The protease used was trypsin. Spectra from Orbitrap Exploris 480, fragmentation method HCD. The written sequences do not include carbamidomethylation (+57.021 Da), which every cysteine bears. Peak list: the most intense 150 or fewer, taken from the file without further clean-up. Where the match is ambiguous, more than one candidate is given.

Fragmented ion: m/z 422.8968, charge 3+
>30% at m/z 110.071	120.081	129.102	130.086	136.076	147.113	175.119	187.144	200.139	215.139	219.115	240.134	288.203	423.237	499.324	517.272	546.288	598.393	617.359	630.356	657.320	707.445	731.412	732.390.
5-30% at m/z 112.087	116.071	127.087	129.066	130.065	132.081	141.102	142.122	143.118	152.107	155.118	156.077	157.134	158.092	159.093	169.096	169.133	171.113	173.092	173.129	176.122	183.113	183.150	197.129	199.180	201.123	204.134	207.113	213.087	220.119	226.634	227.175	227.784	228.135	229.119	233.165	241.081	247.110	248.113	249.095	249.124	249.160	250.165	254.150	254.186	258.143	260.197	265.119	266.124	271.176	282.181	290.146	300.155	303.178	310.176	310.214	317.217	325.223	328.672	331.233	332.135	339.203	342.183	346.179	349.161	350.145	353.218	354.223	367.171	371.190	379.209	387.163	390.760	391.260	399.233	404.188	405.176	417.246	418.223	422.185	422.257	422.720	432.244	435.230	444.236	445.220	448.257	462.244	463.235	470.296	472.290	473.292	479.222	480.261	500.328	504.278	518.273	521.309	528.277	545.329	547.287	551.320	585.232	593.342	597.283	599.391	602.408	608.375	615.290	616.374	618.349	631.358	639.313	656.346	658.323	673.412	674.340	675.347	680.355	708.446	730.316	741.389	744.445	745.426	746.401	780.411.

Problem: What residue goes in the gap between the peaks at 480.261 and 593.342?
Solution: Subtraction gives 113.081, which matches the residue mass of leucine or isoleucine (L/I) (113.084).

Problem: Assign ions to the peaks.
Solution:
175.119: y1
288.203: y2
417.246: y3
546.288: y4
674.340: y5
266.124: b2
367.171: b3
480.261: b4
593.342: b5
158.092: y1-NH3
271.176: y2-NH3
399.233: y3-H2O
528.277: y4-H2O
657.320: y5-NH3
328.672: y5-H2O²⁺
249.095: b2-NH3
349.161: b3-H2O
350.145: b3-NH3
462.244: b4-H2O
463.235: b4-NH3
371.190: internal LQE
110.071: imm. H
112.087: imm. R-NH3
176.122: y1 isotope
547.287: y4 isotope
658.323: y5-NH3 isotope
675.347: y5 isotope

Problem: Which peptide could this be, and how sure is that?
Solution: QHTLLQEELR
ID confidence: confident, 99%
Alternatives: nothing close
Likely also present: M(+15.99)VVPAALK/2 at m/z 422.75, with y1 147.113, b2 247.110, y2 260.197, y3 331.233, b3 346.179, y5 499.324, y6 598.393